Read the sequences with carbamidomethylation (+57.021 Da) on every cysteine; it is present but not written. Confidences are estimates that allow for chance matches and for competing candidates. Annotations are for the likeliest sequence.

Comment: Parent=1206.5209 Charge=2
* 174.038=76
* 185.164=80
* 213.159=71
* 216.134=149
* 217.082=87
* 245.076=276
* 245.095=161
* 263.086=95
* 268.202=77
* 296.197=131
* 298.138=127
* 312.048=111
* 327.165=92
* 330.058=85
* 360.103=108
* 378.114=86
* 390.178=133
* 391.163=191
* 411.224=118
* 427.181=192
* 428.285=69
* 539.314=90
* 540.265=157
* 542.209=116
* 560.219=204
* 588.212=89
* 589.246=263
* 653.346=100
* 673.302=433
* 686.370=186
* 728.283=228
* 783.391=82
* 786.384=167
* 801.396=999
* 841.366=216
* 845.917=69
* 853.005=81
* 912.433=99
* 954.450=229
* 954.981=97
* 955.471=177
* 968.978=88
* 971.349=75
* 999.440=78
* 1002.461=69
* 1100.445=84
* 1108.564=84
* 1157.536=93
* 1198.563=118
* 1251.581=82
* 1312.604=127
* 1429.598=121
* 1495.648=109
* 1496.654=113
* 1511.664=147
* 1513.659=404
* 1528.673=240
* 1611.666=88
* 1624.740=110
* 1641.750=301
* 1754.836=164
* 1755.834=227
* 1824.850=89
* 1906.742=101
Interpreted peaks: 263.086 y2, 378.114 y3, 1100.445 y9, 213.159 b2, 428.285 b4, 686.370 b6, 801.396 b7, 955.471 b9, 1198.563 b11, 1312.604 b12, 1528.673 b14, 1641.750 b15, 1754.836 b16, 245.076 y2-H2O, 360.103 y3-H2O, 560.219 y5-H3PO4, 673.302 y6-H3PO4, 786.384 y7-H3PO4, 1002.461 y9-H3PO4, 1513.659 y14-H3PO4, 539.314 b5-H2O, 783.391 b7-H2O, 1511.664 b14-NH3, 1624.740 b15-NH3, 912.433 b17-H3PO4++, 968.978 b18-H3PO4++, 185.164 a2, 1157.536 precursor-H3PO4++, 216.134 int(SK), 217.082 int(SE), 1755.834 b16 M+1
Potential peptides:
#1 LVSKEEDPGNENSEIIS[Phospho]IDED, probability 99%
Formula: C96H155N24O46P | Precursor error: +0.3 ppm | Intensity explained: 58% | Order not shown by the fragments: L1-V2, S3-K4, P8-G9, N10-E11, S13-E14, S17-I18, E20-D21

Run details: Species in the dataset: Saccharomyces cerevisiae and Homo sapiens. MS instrument: Orbitrap Fusion Lumos.